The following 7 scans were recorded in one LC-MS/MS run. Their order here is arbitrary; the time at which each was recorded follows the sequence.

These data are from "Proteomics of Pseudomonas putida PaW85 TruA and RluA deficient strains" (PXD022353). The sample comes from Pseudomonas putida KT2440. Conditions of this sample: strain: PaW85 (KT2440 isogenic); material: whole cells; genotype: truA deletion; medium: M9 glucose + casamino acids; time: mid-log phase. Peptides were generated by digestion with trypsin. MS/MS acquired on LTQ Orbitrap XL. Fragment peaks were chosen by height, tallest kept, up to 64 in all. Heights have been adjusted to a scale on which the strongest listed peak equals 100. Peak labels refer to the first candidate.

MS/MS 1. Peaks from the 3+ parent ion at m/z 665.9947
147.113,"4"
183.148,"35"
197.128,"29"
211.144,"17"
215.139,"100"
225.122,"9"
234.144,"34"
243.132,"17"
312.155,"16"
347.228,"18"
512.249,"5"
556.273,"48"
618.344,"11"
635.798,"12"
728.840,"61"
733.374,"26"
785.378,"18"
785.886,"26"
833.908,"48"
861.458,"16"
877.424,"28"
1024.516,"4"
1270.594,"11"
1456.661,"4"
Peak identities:
147.113: y1
183.148: internal PL-CO
211.144: internal PL
215.139: a2
225.122: b2-H2O
234.144: y2
243.132: b2
312.155: b3-H2O
347.228: y3
512.249: internal PLWD
556.273: y14+++
618.344: y6
635.798: y11++
728.840: y12++
733.374: y7
785.378: y13++
785.886: y13++ isotope
833.908: y14++
861.458: y8
877.424: y15++
1024.516: y9
1270.594: y11
1456.661: y12
Candidate sequences:
1) ELSPLWDMYKDGVDISK (95%)
2) ELSPLWDM[Oxidation]FKDGVDISK (5%)
Another sequence also explains some of the peaks.
Recorded at 197.3 min

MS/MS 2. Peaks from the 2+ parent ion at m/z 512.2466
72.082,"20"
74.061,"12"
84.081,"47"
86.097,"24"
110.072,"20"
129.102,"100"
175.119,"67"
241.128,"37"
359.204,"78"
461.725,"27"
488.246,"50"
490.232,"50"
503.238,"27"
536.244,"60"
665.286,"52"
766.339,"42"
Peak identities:
74.061: a1
175.119: y1
241.128: b2-NH3
359.204: y3
461.725: y7++
488.246: y4
503.238: precursor-H2O++
536.244: b4
665.286: b5
766.339: y6
Candidate sequences:
1) TRYDEPSR (99%)
Recorded at 31.1 min

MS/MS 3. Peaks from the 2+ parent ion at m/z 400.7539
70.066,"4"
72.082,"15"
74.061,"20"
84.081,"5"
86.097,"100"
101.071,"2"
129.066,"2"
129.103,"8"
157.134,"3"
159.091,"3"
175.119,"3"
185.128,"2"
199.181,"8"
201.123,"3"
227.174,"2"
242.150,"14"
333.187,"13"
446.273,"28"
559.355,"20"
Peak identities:
74.061: immonium T
86.097: immonium L/I
101.071: a2
129.066: b2
175.119: y1
199.181: internal LL-CO
227.174: internal LL
242.150: b3
333.187: y3
446.273: y4
559.355: y5
Candidate sequences:
1) AGLLITGR (98%)
Recorded at 94.1 min

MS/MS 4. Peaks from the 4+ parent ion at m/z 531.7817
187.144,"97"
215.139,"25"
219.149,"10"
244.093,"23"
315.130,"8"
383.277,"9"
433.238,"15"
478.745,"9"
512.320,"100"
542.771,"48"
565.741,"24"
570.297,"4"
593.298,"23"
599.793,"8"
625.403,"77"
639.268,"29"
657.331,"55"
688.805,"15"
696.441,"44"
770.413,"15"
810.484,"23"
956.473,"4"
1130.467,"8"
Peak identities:
244.093: internal NE
315.130: internal ANE
383.277: b3
433.238: y5
478.745: y10++
512.320: b4
542.771: y12++
570.297: y6
593.298: y13++
625.403: b5
657.331: y7
696.441: b6
770.413: y8
810.484: b7
956.473: y10
Candidate sequences:
1) RLIEIANETGADAISHGATGK (99%)
Recorded at 109.8 min

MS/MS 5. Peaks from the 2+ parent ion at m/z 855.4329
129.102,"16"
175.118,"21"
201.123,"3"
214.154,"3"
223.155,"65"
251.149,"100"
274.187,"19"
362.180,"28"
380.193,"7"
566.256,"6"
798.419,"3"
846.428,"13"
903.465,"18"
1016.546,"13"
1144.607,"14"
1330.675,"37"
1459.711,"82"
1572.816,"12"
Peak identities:
175.118: y1
223.155: a2
251.149: b2
274.187: y2
362.180: b3-H2O
380.193: b3
566.256: b5
846.428: precursor-H2O++
903.465: y8
1016.546: y9
1144.607: y10
1330.675: y12
1459.711: y13
1572.816: y14
Candidate sequences:
1) HLEGEQLNAMIAEVR (99%)
Recorded at 155.5 min

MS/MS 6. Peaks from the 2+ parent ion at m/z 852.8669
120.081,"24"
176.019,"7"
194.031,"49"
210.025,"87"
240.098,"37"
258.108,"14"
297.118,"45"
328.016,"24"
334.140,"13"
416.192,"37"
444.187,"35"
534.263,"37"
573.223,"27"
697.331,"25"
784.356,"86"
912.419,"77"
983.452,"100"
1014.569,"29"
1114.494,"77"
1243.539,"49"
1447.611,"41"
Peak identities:
120.081: immonium F
240.098: b2-H2O
258.108: b2
297.118: b3-H2O
334.140: internal GFE
444.187: b4-H2O
534.263: y5
573.223: b5-H2O
697.331: y6
784.356: y7
912.419: y8
983.452: y9
1114.494: y10
1243.539: y11
1447.611: y13
Candidate sequences:
1) EQGFEMAQSYSNASR (99%)
Recorded at 107.6 min

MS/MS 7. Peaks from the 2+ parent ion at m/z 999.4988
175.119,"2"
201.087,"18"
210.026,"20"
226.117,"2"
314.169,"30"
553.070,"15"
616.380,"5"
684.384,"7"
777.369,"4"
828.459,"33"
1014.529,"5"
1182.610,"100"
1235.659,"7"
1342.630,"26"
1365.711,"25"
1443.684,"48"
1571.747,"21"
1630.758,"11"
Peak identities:
175.119: y1
201.087: b2
226.117: internal PAG
314.169: b3
616.380: y6
777.369: y15-H2O++
828.459: y8
1014.529: y10
1182.610: y12
1342.630: y13
1443.684: y14
1571.747: y15
Candidate sequences:
1) EALLQTC[Carbamidomethyl]PAGEPDSGLLAR (99%)
Recorded at 150.3 min